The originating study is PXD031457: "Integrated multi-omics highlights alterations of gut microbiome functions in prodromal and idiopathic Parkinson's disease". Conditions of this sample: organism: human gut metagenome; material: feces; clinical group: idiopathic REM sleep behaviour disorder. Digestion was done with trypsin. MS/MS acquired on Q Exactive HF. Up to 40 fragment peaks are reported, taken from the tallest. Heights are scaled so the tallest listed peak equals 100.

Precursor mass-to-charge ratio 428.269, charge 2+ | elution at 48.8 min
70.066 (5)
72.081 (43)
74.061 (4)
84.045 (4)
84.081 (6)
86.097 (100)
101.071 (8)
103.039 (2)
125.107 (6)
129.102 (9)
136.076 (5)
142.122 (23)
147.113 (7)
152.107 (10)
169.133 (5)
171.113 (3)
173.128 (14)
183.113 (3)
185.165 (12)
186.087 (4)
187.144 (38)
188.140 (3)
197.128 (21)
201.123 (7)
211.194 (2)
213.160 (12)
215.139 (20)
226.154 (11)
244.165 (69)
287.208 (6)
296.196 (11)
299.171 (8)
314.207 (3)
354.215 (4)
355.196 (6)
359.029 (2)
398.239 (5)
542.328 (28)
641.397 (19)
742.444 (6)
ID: LTVANLPK
Probability: 95%
Other candidates: n/a
Formula: C39H70N10O11
Calculated mass: 854.5226 Da
Share of listed intensity explained: 80%
Bond coverage: 5 of 7
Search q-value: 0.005
Precursor neutral mass: 854.523 Da
Stretches of unproven order: A4-L6
Matched peaks: 70.066 (immonium P), 72.081 (immonium V), 74.061 (immonium T), 84.081 (immonium K-NH3), 86.097 (immonium L/I), 129.102 (y1-H2O), 147.113 (y1), 171.113 (VA internal), 173.128 (TV-CO internal), 183.113 (TV-H2O internal), 186.087 (AN internal), 187.144 (a2), 197.128 (b2-H2O), 201.123 (TV internal), 215.139 (b2), 226.154 (y2-H2O), 244.165 (y2), 296.196 (b3-H2O), 299.171 (ANL internal), 314.207 (b3), 398.239 (VANL internal), 542.328 (y5), 641.397 (y6), 742.444 (y7)